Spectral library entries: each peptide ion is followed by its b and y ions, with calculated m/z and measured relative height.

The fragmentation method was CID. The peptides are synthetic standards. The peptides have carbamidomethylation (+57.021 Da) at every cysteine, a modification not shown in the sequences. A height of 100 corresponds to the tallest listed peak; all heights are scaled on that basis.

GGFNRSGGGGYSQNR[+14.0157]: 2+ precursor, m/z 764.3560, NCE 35
262.119 7 b3+
376.162 6 b4+
395.683 3 b9++
398.191 3 y7++
424.194 2 b10++
426.702 2 y8++
431.236 6 y3+
455.212 4 y9++
505.726 2 b11++
518.268 11 y4+
532.263 34 b5+
549.242 3 b12++
576.779 16 y11++
613.271 5 b13++
619.295 15 b6+
633.800 7 y12++
676.316 5 b7+
681.331 14 y5+
707.335 47 y13++
733.338 29 b8+
735.845 16 y14++
738.353 25 y6+
790.359 14 b9+
795.374 20 y7+
847.381 8 b10+
852.396 23 y8+
909.417 51 y9+
996.449 100 y10+
1010.444 31 b11+
1097.476 23 b12+
1152.550 1 y11+
1225.534 22 b13+
1339.577 43 b14+

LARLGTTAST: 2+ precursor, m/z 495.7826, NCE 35
185.128 5 b2+
207.098 20 y2+
256.171 1 b5++
278.135 2 y3+
341.230 13 b3+
357.219 4 b7++
379.182 13 y4+
392.737 12 b8++
436.253 81 b9++
439.241 4 y9++
454.314 11 b4+
480.230 4 y5+
511.335 9 b5+
537.251 3 y6+
612.383 21 b6+
650.336 10 y7+
713.430 23 b7+
784.468 100 b8+
806.437 9 y8+
871.500 35 b9+
877.474 7 y9+

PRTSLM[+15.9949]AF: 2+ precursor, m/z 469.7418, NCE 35
166.086 27 y1+
237.123 36 y2+
254.161 8 b2+
351.684 66 b6++
355.209 74 b3+
384.159 12 y3+
387.202 100 b7++
442.241 4 b4+
497.243 2 y4+
555.325 24 b5+
685.323 5 y6+
702.360 71 b6+
773.397 44 b7+

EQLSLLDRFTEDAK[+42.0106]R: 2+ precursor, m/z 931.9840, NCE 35
345.224 4 y2+
371.193 3 b3+
416.262 90 y3+
458.225 2 b4+
531.289 28 y4+
532.778 62 y8++
551.798 1 b9++
571.309 4 b5+
590.291 4 y9++
646.833 1 y10++
660.331 22 y5+
666.843 3 b11++
684.393 3 b6+
703.375 5 y11++
724.357 2 b12++
746.891 10 y12++
759.875 1 b13++
761.379 11 y6+
799.420 6 b7+
803.433 11 y13++
844.928 2 b14++
867.463 59 y14++
908.447 29 y7+
955.521 6 b8+
1064.548 20 y8+
1102.589 4 b9+
1203.637 14 b10+
1332.679 26 b11+
1405.743 1 y11+
1447.706 100 b12+
1518.743 6 b13+
1688.849 13 b14+

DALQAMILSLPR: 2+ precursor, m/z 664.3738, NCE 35
272.172 75 y2+
300.155 18 b3+
385.256 88 y3+
428.214 16 b4+
450.770 2 y8++
472.288 100 y4+
499.251 26 b5+
514.800 14 y9++
571.342 19 y10++
585.372 68 y5+
606.860 5 y11++
630.292 32 b6+
698.456 32 y6+
743.376 53 b7+
829.496 32 y7+
856.460 77 b8+
900.534 30 y8+
943.492 79 b9+
1028.592 14 y9+
1056.576 18 b10+
1153.629 4 b11+

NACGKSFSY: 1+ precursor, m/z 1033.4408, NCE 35
346.118 42 b3+
403.139 19 b4+
416.182 2 y3+
531.234 37 b5+
618.266 61 b6+
631.309 16 y5+
688.330 57 y6+
765.335 100 b7+
848.361 82 y7+
852.367 93 b8+
919.398 22 y8+

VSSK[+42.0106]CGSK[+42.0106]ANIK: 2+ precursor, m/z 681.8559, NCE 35
260.197 7 y2+
374.240 20 y3+
444.245 6 b4+
445.277 28 y4+
460.237 3 y8++
495.240 3 b9++
545.290 28 y9++
552.261 1 b10++
588.806 79 y10++
604.276 9 b5+
608.803 4 b11++
615.382 18 y5+
632.322 27 y11++
661.297 3 b6+
702.414 12 y6+
748.329 3 b7+
759.436 65 y7+
918.435 11 b8+
919.467 100 y8+
989.472 12 b9+
1089.572 6 y9+
1103.515 9 b10+
1176.604 7 y10+
1216.599 17 b11+

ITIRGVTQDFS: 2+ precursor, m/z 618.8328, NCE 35
215.139 2 b2+
253.118 7 y2+
368.145 4 y3+
371.235 3 b7++
435.264 2 b8++
455.225 2 y8++
484.324 19 b4+
492.777 50 b9++
496.204 16 y4+
511.767 5 y9++
541.346 3 b5+
562.291 18 y10++
566.311 100 b10++
597.251 19 y5+
640.414 36 b6+
741.462 17 b7+
753.341 6 y7+
869.520 27 b8+
909.442 4 y8+
984.547 40 b9+
1022.527 6 y9+
1123.574 1 y10+
1131.616 2 b10+

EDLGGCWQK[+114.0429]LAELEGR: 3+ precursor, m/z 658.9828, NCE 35
232.140 9 y2+
237.637 1 y4++
245.077 7 b2+
302.158 3 y5++
358.161 5 b3+
361.183 23 y3+
394.219 5 y7++
415.182 4 b4+
472.204 5 b5+
474.267 43 y4+
515.288 21 y8++
579.317 14 y9++
594.759 16 b9++
603.310 100 y5+
632.234 17 b6+
651.301 6 b10++
672.357 14 y10++
674.347 72 y6+
686.819 17 b11++
751.341 24 b12++
752.372 18 y11++
780.883 11 y12++
787.431 28 y7+
807.883 20 b13++
809.394 48 y13++
818.314 10 b7+
865.936 43 y14++
872.404 9 b14++
900.915 3 b15++
923.449 8 y15++
946.372 14 b8+
1029.569 3 y8+
1188.510 2 b9+

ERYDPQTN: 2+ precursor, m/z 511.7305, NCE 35
234.108 53 y2+
445.704 87 b7++
447.209 20 y7++
449.214 7 b3+
459.220 67 y4+
564.241 80 b4+
789.353 100 b6+
890.400 60 b7+

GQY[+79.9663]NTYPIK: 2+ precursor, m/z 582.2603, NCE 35
186.087 10 b2+
260.197 3 y2+
357.250 100 y3+
429.117 13 b3+
520.313 23 y4+
543.160 8 b4+
553.750 8 y8++
621.361 9 y5+
644.208 10 b5+
735.404 20 y6+
807.271 38 b6+
978.433 70 y7+
1017.408 9 b8+

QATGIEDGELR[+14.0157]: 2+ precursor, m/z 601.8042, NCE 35
189.135 4 y1+
200.103 3 b2+
301.151 3 b3+
302.219 17 y2+
358.172 3 b4+
423.222 3 y7++
431.261 2 y3+
471.256 8 b5+
488.283 26 y4+
502.256 34 y9++
537.775 3 y10++
715.326 4 b7+
732.352 100 y6+
845.436 8 y7+
901.390 3 b9+
902.458 16 y8+
1003.505 20 y9+
1014.474 4 b10+
1074.543 2 y10+

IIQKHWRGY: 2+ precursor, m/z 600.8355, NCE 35
182.081 7 y1+
227.175 11 b2+
239.103 17 y2+
242.168 6 b4++
291.145 1 y4++
355.234 20 b3+
359.675 16 y5++
395.204 10 y3+
403.737 5 b6++
423.722 8 y6++
481.788 62 b7++
483.329 14 b4+
487.751 52 y7++
510.299 65 b8++
544.293 23 y8++
581.283 40 y4+
620.388 2 b5+
718.342 100 y5+
806.467 7 b6+
846.437 30 y6+
974.495 22 y7+
1019.590 11 b8+